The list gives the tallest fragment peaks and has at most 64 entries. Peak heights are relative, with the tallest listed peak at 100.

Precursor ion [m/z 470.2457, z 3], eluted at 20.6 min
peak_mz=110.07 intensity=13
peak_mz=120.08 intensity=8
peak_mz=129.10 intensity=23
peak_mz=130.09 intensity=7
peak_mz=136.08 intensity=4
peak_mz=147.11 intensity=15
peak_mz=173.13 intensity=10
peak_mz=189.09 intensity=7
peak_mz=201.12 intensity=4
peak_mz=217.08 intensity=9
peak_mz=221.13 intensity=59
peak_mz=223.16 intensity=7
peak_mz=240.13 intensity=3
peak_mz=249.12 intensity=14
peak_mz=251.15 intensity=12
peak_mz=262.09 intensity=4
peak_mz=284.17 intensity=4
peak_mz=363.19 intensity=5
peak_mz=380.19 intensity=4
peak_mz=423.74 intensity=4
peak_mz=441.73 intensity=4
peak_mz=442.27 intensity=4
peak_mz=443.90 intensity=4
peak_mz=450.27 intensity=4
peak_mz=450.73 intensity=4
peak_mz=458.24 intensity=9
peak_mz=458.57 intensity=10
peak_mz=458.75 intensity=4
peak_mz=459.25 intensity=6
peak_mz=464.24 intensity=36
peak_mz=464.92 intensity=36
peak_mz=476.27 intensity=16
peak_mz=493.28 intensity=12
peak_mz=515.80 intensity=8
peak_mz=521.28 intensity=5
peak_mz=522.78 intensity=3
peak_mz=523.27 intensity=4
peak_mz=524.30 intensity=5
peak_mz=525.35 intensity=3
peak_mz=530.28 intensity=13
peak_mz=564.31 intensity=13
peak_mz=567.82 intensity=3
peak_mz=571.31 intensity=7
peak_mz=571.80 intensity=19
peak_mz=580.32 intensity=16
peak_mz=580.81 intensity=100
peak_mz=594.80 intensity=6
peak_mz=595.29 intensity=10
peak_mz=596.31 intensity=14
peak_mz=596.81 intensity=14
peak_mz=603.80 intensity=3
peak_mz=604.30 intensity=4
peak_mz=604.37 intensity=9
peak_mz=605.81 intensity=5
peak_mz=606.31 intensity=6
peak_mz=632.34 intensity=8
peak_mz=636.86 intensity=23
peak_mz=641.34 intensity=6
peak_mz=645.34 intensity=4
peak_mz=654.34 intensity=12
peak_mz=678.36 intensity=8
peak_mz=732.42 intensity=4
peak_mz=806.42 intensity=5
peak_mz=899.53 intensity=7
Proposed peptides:
- TFTC[+57.0215]SSSLIKHK (confidence 99%)
Modifications: carbamidomethylation on C4; Monoisotopic mass: 1407.7180 Da; Bonds covered: 7 of 11; Order not shown by the fragments: S5-L8, I9-K10
Interpreted peaks: {"110.07": "imm(H)", "120.08": "imm(F)", "129.10": "y1-H2O", "130.09": "y1-NH3", "147.11": "y1", "173.13": "int. SL-CO", "201.12": "int. SL", "221.13": "a2", "249.12": "b2", "262.09": "int. TC[+57.0215]", "284.17": "y2", "450.27": "y8++", "464.24": "prec-H2O+++", "521.28": "y9-H2O++", "525.35": "y4", "530.28": "y9++", "571.80": "y10-H2O++", "580.81": "y10++", "645.34": "y11-H2O++", "654.34": "y11++", "899.53": "y8"}
Probable co-eluting peptide: HLELANQKLSEK (3+, m/z 470.60): b2 251.15, y3 363.19, b3 380.19, y4 476.27, b4 493.28, b5 564.31, y5 604.37, b6 678.36, y6 732.42, b7 806.42

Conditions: Experimental condition: run type: standard. The experiment used HCD for fragmentation. The peptides are synthetic standards.